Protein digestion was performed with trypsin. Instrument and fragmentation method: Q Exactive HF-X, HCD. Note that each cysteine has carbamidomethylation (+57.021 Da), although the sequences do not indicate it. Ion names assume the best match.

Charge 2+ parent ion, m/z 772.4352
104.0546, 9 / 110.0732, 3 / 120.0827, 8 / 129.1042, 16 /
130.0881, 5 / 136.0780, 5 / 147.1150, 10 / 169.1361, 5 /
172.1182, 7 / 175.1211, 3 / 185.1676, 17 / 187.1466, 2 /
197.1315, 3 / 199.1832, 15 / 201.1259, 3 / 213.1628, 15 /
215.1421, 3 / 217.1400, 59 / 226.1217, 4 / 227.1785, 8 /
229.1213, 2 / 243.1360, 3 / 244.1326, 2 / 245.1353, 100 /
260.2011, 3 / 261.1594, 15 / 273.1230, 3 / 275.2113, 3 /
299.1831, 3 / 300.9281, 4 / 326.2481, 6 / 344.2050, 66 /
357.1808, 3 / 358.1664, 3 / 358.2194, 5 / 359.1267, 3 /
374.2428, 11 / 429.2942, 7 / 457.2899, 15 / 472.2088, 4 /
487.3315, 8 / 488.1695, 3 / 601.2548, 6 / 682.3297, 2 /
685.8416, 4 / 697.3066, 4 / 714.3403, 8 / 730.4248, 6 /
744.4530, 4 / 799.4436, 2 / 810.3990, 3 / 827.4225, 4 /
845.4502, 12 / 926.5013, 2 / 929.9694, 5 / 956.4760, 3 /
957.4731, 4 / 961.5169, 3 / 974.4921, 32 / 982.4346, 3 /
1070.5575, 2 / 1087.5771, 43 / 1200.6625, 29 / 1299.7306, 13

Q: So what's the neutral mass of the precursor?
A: First m/z − 1.00728, then × 2: 1542.856 Da.

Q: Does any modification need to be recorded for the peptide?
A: None.

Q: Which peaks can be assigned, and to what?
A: 147.12: y1 | 261.16: y2 | 374.24: y3 | 487.33: y4 | 730.42: y6 | 845.45: y7 | 974.49: y8 | 1087.58: y9 | 1200.66: y10 | 1299.73: y11 | 245.14: b2 | 344.21: b3 | 457.29: b4 | 129.10: y1-H2O | 130.09: y1-NH3 | 244.13: y2-NH3 | 956.48: y8-H2O | 957.47: y8-NH3 | 1070.56: y9-NH3 | 217.14: a2 | 429.29: a4 | 185.17: internal-LV-CO | 199.18: internal-II-CO | 213.16: internal-LV | 215.14: internal-IE-CO | 227.18: internal-II | 243.14: internal-IE | 326.25: internal-LVI | 357.18: internal-NEL | 358.17: internal-IED | 359.13: internal-EDN | 472.21: internal-IEDN | 488.17: internal-EDNE | 104.05: imm M

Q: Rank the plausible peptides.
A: {"MLVIIEDNELLNK": "almost certain, 99%"}

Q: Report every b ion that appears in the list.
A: b2, b3 and b4.

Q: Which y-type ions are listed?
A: y1, y2, y3, y4, y6, y7, y8, y9, y10 and y11.

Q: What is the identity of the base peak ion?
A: What appears at m/z 245.1353 is b2, namely the first 2 residues (ML), charge 1+.